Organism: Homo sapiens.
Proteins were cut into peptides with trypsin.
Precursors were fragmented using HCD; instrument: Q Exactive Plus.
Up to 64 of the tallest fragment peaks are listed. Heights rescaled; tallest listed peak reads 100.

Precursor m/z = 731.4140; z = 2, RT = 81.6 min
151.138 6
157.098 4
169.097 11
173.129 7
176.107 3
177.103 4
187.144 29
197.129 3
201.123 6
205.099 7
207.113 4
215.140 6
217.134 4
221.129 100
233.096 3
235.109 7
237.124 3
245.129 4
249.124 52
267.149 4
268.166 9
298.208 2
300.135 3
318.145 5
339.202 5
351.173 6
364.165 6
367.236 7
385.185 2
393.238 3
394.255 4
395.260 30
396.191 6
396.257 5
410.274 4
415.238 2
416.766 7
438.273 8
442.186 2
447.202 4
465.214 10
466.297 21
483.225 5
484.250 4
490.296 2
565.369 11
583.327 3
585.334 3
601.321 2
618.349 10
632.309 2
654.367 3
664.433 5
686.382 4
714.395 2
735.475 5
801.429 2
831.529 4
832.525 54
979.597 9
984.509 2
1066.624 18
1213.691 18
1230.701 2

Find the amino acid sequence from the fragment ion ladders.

From precursor m/z 731.4140 and charge 2+, the neutral mass comes to 1460.813 Da.

The y series goes from the C-terminus, and its starting value is water plus a proton (19.018):
y1 151.138: +132.120 = K(+4.03)
y2 298.208: +147.070 = F
y3 395.260: +97.052 = P
y4 466.297: +71.037 = A
y5 565.369: +99.072 = V
y6 664.433: +99.064 = V
y7 735.475: +71.042 = A
y8 832.525: +97.050 = P
y9 979.597: +147.072 = F
y10 1066.624: +87.027 = S
y11 1213.691: +147.067 = F
Last y ion to MH+: 248.13 = possibly F + T

Start at 1.007 (a proton) and follow the b series from the N-terminus:
b2 249.124: +248.117 = possibly F + T
b3 396.191: +147.067 = F
b4 483.225: +87.034 = S

Result: [gap 248.117]FSFPAVVAPFK(+4.03), incomplete where a mass is shown.

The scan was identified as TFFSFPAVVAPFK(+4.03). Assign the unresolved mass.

248.117: TF, 248.116 by calculation
Peptide mass: 1460.801 Da (calculated).

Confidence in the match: 90%
What each peak is: a2 221.13; y8 832.53; b2 249.12; y3 395.26; y4 466.30; y11 1213.69; y10 1066.62; internal-PA 169.10; y5 565.37; b4-H2O 465.21; internal-PAV 268.17; y9 979.60; internal-PAVVA 438.27; internal-PAVV 367.24; y8^2+ 416.77; internal-FS 235.11; y1 151.14; b3 396.19; y7 735.48; b4 483.23; y6 664.43; internal-FP 245.13; internal-FP-CO 217.13; internal-FS-CO 207.11; y9^2+ 490.30; y2 298.21; internal-FPAV 415.24